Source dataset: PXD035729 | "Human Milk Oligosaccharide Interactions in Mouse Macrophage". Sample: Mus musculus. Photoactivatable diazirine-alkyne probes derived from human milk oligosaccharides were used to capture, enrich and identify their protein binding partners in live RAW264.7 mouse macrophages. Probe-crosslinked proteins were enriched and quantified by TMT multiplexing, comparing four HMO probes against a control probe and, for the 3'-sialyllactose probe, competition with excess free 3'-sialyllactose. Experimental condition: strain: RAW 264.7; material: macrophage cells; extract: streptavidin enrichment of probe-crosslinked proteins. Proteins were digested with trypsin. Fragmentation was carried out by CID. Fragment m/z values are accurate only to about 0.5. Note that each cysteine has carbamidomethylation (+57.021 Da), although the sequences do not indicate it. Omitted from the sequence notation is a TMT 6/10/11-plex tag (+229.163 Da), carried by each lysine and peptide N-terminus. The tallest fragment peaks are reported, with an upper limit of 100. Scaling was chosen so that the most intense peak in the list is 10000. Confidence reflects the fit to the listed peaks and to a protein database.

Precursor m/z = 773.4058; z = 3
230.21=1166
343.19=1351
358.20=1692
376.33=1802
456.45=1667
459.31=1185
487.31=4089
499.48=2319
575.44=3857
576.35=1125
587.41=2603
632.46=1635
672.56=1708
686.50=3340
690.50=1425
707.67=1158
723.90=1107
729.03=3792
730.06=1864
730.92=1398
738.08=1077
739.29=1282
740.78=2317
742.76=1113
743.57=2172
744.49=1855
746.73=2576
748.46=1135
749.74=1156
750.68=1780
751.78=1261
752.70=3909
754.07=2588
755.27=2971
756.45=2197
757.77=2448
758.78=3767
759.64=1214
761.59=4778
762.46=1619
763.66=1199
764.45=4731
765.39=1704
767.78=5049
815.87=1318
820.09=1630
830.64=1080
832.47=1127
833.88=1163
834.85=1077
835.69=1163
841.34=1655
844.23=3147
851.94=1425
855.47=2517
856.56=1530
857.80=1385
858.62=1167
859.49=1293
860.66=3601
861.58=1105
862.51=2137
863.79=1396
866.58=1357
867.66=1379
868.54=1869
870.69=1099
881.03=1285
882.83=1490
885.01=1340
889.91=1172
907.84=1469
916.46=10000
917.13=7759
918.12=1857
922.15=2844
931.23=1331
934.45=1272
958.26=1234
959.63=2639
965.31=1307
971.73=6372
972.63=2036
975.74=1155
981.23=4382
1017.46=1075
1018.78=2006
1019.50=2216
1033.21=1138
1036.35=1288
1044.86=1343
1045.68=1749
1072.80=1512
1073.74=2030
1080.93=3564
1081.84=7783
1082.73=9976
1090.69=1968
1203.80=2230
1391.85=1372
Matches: {"QEPGLGFSFELTEQQK, carrying a sodium ion in place of a proton (+21.982 Da) at an undetermined site": 0.90}
From protein: Medium-chain specific acyl-CoA dehydrogenase, mitochondrial (Acadm, P45952) | Position in protein: 31-46 | Organism: Mus musculus
Marked peaks: b1 or y1-H2O at 358.20, y1 at 376.33, a2 at 459.31, b2 at 487.31, y3 at 632.46, b11^2+ at 729.03, y4 at 761.59, y4 M+1 at 762.46, p-H2O^3+ at 767.78, b13^2+ at 844.23, y5 at 862.51, y14^2+ at 916.46, y6 at 975.74, y15^2+ at 981.23, b8 at 1045.68